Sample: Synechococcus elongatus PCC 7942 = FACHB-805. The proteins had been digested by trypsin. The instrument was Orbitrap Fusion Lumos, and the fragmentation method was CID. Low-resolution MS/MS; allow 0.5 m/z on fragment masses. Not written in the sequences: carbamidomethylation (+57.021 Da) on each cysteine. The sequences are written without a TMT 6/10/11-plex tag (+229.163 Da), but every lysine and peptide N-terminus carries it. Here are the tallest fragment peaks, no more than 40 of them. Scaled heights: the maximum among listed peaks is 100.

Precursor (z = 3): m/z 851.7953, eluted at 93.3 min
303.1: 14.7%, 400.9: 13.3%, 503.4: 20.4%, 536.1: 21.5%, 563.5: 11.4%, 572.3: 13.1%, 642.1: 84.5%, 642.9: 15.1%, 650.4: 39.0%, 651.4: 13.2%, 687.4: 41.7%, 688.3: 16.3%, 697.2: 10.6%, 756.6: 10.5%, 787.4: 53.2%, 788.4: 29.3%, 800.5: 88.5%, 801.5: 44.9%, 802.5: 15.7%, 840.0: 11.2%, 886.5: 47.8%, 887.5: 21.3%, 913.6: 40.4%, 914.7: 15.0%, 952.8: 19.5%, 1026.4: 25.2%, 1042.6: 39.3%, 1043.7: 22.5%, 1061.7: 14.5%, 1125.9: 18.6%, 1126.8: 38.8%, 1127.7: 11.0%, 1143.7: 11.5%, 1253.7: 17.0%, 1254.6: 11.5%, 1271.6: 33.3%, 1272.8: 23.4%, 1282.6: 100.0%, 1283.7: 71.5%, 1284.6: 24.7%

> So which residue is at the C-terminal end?
Arginine, written R.

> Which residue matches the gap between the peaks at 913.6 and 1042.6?
A residue mass of 129.0, that of glutamate (E), matches the observed gap of 129.0.

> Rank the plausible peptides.
LCALLLETQPDAIVHFAEQR
Estimated confidence: 0.99

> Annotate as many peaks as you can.
303.1 is y2; 650.4 is y5; 787.4 is y6; 886.5 is y7; 536.1 is y9²⁺; 1282.6 is y11; 642.1 is y11²⁺; 756.6 is y13²⁺; 687.4 is b4; 800.5 is b5; 400.9 is b5²⁺; 913.6 is b6; 1042.6 is b7; 1143.7 is b8; 1271.6 is b9; 952.8 is b15²⁺; 1061.7 is b17²⁺; 1253.7 is b9-H2O; 503.4 is b2 or y4; 1026.4 is y18²⁺ or b16²⁺; 651.4 is y5 M+1; 688.3 is b4 M+1; 788.4 is y6 M+1; 801.5 is b5 M+1; 887.5 is y7 M+1; 914.7 is b6 M+1; 1043.7 is b7 M+1; 1254.6 is b9-H2O M+1; 1272.8 is b9 M+1; 1283.7 is y11 M+1

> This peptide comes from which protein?
SqdB (sqdB, Q54734), residues 82 to 101.